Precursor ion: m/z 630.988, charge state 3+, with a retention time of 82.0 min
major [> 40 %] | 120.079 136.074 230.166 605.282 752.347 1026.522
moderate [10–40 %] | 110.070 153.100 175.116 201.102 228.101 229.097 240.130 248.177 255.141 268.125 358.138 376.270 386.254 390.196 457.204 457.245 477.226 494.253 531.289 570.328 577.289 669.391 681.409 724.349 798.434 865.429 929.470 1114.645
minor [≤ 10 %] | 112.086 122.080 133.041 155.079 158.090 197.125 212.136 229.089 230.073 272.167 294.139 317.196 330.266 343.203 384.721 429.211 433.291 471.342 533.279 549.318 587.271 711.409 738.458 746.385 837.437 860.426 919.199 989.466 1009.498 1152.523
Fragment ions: 175.116 y1; 272.167 y2; 343.203 y3; 457.245 y4; 570.328 y5; 669.391 y6; 798.434 y7; 929.470 y8; 1026.522 y9; 390.196 b1; 477.226 b2; 605.282 b3; 752.347 b4; 865.429 b5; 158.090 y1-17; 255.141 y2-17; 1009.498 y9-17; 587.271 b3-18; 577.289 a3; 724.349 a4; 837.437 a5; 201.102 internal PM-28; 229.097 internal PM; 358.138 internal PME; 457.204 internal PMEV; 112.086 immonium R-17; 120.079 immonium F; 133.041 immonium C(cam); 230.166 tag ion
Sequence: (+229.16)-C(+57.02)SQFIPMEVINAPR, probability 99%
Molecular formula: C80[13C]4H136N21[15N]O23S2 | Matched intensity: 68% | Bond coverage: 13 of 13 | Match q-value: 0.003 | Source protein: Cytosolic 10-formyltetrahydrofolate dehydrogenase (Aldh1l1, Q8R0Y6) | Measured neutral mass: 1889.942 Da | Peptide ends: one end was not made by the enzyme | Residues whose order the peaks leave open: none

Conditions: Source organism: Mus musculus. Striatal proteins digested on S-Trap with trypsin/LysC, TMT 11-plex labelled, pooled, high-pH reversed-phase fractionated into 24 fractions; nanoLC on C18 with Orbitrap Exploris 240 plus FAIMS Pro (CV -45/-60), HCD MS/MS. Sample conditions: run type: fraction series; material: striatum; mixed conditions: vehicle + L-dopa and sitagliptin + L-dopa; fraction: fraction 07. Proteins were digested with trypsin. How were the spectra acquired? On Orbitrap Exploris 240, using HCD.